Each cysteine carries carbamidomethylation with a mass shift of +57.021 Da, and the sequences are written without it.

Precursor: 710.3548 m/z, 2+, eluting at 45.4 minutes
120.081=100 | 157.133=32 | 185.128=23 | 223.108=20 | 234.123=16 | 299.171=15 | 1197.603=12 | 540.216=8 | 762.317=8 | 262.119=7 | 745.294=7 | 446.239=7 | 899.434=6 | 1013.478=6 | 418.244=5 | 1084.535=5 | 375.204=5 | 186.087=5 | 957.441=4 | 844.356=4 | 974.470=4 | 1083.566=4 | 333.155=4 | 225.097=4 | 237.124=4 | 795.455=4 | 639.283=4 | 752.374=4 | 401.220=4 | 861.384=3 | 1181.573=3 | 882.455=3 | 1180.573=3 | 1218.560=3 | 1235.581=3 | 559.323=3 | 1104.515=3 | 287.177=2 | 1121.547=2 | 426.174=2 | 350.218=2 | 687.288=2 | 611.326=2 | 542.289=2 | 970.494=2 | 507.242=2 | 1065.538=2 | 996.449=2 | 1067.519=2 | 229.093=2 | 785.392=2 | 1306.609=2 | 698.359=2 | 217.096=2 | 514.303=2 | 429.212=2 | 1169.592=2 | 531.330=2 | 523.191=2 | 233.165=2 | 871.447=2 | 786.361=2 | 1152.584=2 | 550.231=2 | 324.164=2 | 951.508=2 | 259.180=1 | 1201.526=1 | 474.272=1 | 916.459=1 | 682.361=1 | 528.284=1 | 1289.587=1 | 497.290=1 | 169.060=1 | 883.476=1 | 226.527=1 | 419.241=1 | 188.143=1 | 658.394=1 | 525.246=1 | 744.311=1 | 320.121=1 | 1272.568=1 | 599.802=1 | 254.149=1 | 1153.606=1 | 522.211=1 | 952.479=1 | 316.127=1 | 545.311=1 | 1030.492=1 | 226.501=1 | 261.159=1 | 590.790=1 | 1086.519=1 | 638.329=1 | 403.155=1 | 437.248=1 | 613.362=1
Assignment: LANFLVHSSNNFG
Posterior probability: 99%
Competing matches: none
Modified residues: none; Error: +0.6 ppm; Bond coverage: 9 of 12; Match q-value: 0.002; Protein match: Islet amyloid polypeptide (IAPP, P10997); Species: Homo sapiens; Measured neutral mass: 1418.695 Da; Specificity: one end was not made by the enzyme
Explained peaks: imm F at 120.08 | a_2 at 157.13 | b_2 at 185.13 | internal AN at 186.09 | y_2 at 223.11 | internal HS at 225.10 | internal NN at 229.09 | internal FL-CO at 233.17 | internal NF-CO at 234.12 | internal FL at 261.16 | internal NF at 262.12 | b_3 at 299.17 | internal SNN at 316.13 | y_3-NH3 at 320.12 | internal VHS at 324.16 | internal ANF at 333.16 | internal LVH at 350.22 | internal NFL at 375.20 | internal SSNN at 403.16 | a_4 at 418.24 | internal HSSN at 426.17 | b_4-NH3 at 429.21 | internal LVHS at 437.25 | b_4 at 446.24 | internal NFLV at 474.27 | internal FLVH at 497.29 | a_5 at 531.33 | b_10 2+ at 542.29 | b_5 at 559.32 | b_11-NH3 2+ at 590.79 | b_6 at 658.39 | y_7-H2O at 744.31 | y_7-NH3 at 745.29 | y_7 at 762.32 | b_7 at 795.46 | y_8-NH3 at 844.36 | y_8 at 861.38 | b_9-H2O at 951.51 | b_9-NH3 at 952.48 | y_9-NH3 at 957.44 | y_9 at 974.47 | b_10-H2O at 1065.54 | b_10 at 1083.57 | y_10-NH3 at 1104.52 | y_10 at 1121.55 | b_11-NH3 at 1180.57 | b_11-NH3 13C at 1181.57 | b_11 at 1197.60 | y_11-NH3 at 1218.56 | y_11 at 1235.58 | y_12-NH3 at 1289.59 | y_12 at 1306.61

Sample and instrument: Sample organism: Homo sapiens. Experimental condition: material: pancreas, extracted amyloid fibrils; extract: HFIP-treated fibrils, SDS-PAGE gel band at hIAPP size, in-gel tryptic digest. The peptides result from digestion with trypsin. Spectra were recorded on Q Exactive using HCD fragmentation.